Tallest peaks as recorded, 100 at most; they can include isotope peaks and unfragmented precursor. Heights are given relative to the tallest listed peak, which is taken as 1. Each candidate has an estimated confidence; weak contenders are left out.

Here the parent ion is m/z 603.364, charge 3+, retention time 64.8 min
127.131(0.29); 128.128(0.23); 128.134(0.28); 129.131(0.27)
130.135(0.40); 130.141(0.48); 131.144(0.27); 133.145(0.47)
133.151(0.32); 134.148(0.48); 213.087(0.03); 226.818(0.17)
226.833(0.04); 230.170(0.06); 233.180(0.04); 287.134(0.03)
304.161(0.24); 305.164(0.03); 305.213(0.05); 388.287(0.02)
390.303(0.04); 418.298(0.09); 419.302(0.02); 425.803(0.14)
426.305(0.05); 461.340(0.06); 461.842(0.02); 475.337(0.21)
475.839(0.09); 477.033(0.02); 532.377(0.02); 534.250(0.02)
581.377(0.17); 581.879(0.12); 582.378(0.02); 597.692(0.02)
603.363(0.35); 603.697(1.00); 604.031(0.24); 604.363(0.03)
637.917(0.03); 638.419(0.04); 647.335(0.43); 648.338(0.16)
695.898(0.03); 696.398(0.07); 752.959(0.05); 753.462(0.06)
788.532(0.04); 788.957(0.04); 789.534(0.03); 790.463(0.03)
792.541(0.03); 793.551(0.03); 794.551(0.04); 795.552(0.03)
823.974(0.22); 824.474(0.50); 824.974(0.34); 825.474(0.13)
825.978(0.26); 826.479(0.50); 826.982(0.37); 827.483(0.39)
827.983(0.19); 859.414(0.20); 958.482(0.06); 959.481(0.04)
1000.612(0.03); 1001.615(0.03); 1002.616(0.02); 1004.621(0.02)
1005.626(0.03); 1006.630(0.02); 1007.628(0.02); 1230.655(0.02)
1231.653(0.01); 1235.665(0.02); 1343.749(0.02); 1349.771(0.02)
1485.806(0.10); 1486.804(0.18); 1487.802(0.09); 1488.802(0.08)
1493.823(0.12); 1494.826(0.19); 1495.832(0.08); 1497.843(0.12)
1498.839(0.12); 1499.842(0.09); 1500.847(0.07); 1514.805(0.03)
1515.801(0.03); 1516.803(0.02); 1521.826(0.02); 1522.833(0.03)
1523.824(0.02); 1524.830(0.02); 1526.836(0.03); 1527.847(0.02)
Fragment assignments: 304.16 y2 +ER; 534.25 y4 +TE; 647.34 y5 +L; 859.41 y7 +PD; 958.48 y8 +V; 695.90 y9++ +K[+304.2071]; 418.30 b1 +[+304.2071]-L; 425.80 b2++ +K[+304.2071]; 475.34 b3++ +V; 581.38 b5++ +PD; 637.92 b6++ +L; 752.96 b8++ +TE; 287.13 y2-NH3; 390.30 a1; 597.69 p-NH3+++; 603.36 p+++; 305.21 cleaved tag; 127.13 reporter ion; 128.13 reporter ion; 128.13 reporter ion; 129.13 reporter ion; 130.14 reporter ion; 130.14 reporter ion; 131.14 reporter ion; 133.15 reporter ion; 133.15 reporter ion; 134.15 reporter ion; 305.16 y2 isotope; 419.30 b1 isotope; 426.31 b2++ isotope; 475.84 b3++ isotope; 581.88 b5++ isotope; 582.38 b5++ 2nd isotope; 638.42 b6++ isotope; 648.34 y5 isotope; 753.46 b8++ isotope; 959.48 y8 isotope
Peptide call: [+304.2071]-LK[+304.2071]VPDLTEER (0.99)
Modified residues: a TMTpro tag on the N-terminus and a TMTpro tag on K2
Chemical formula: C68[13C]14H140N16[15N]4O24
Explained intensity: 48%
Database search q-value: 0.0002
Residues whose order the peaks leave open: P4-D5, T7-E8, E9-R10

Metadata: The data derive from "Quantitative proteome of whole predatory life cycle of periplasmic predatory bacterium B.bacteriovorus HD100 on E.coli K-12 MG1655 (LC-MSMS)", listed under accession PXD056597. The sample comes from Bdellovibrio bacteriovorus HD100. Enzyme: trypsin. Acquired on Orbitrap Fusion Lumos.